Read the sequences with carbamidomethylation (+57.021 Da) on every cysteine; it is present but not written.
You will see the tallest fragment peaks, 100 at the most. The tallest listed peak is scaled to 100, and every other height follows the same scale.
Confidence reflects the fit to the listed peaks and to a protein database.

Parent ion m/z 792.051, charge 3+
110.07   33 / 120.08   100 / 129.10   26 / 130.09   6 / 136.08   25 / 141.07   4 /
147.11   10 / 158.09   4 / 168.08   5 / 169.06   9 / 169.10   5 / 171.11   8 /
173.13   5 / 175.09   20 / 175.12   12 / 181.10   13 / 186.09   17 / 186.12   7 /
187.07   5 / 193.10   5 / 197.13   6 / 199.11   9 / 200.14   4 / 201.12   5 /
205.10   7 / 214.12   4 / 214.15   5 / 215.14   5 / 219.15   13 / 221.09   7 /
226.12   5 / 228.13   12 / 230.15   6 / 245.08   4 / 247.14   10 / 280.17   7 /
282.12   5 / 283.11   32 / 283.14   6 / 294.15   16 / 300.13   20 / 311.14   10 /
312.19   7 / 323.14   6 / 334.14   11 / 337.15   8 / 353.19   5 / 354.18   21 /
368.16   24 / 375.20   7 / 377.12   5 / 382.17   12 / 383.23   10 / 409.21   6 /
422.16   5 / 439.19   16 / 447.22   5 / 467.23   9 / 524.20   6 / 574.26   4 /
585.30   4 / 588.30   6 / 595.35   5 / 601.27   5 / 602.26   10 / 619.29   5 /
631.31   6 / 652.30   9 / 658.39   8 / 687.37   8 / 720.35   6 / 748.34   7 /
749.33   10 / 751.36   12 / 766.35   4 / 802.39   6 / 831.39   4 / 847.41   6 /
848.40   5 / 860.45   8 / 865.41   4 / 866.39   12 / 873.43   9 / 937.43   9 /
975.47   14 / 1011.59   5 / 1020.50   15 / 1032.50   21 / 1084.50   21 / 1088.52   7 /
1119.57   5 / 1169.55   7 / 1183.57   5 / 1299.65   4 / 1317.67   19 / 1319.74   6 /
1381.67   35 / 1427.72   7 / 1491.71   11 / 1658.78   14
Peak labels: 147.11 [y1] | 294.15 [y2] | 524.20 [y4] | 652.30 [y5] | 751.36 [y6] | 866.39 [y7] | 937.43 [y8] | 1084.50 [y9] | 1183.57 [y10] | 1381.67 [y12] | 186.09 [b2] | 300.13 [b3] | 619.29 [b6] | 766.35 [b7] | 865.41 [b8] | 129.10 [y1-H2O] | 130.09 [y1-NH3] | 230.15 [y2-CH4SO] | 588.30 [y5-CH4SO] | 687.37 [y6-CH4SO] | 802.39 [y7-CH4SO] | 873.43 [y8-CH4SO] | 1020.50 [y9-CH4SO] | 1119.57 [y10-CH4SO] | 1317.67 [y12-CH4SO] | 168.08 [b2-H2O] | 169.06 [b2-NH3] | 282.12 [b3-H2O] | 283.11 [b3-NH3] | 382.17 [b4-NH3] | 439.19 [b5-NH3] | 601.27 [b6-H2O] | 602.26 [b6-NH3] | 748.34 [b7-H2O] | 749.33 [b7-NH3] | 847.41 [b8-H2O] | 848.40 [b8-NH3] | 975.47 [b9-H2O] | 1491.71 [b14-NH3] | 1032.50 [b19-NH3++] | 158.09 [a2] | 171.11 [PT-CO internal] | 173.13 [TV-CO internal] | 181.10 [PT-H2O internal] | 186.12 [NV-CO internal] | 187.07 [AD internal] | 193.10 [GY-CO internal] | 199.11 [PT internal] | 200.14 [VQ-CO internal] | 201.12 [TV internal] | 214.12 [NV internal] | 219.15 [FV-CO internal] | 221.09 [GY internal] | 226.12 [QP internal] | 228.13 [VQ internal] | 247.14 [FV internal] | 283.14 [YF-CO internal] | 311.14 [YF internal] | 334.14 [FAD internal] | 368.16 [GYF internal] | 375.20 [FVQ internal] | 467.23 [VGYF internal] | 631.31 [PTVFAD internal] | 120.08 [imm. F] | 136.08 [imm. Y]
Ranking:
1. QGNVGYFVQPTVFADVKDDM(ox)K 99%
Modifications: oxidation on M20; Elemental formula: C106H160N26O34S; Cleavages seen: 15 of 20; Observed mass: 2373.131 Da; Order not shown by the fragments: Q1-G2, V4-Y6, P10-T11

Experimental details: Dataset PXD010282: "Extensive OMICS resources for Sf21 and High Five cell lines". The study's record names Spodoptera frugiperda and Trichoplusia ni. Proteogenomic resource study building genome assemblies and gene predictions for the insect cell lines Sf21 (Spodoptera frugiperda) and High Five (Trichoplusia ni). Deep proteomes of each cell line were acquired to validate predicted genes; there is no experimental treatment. Recorded for this sample: strain: Sf21; material: cells; extract: tryptic peptides, high pH reversed-phase prefractionated; method: MaxQuant Andromeda peak list, HCD FTMS. Digestion protease: trypsin. Where isotope peaks gave a fragment's charge, it was converted to its singly charged m/z.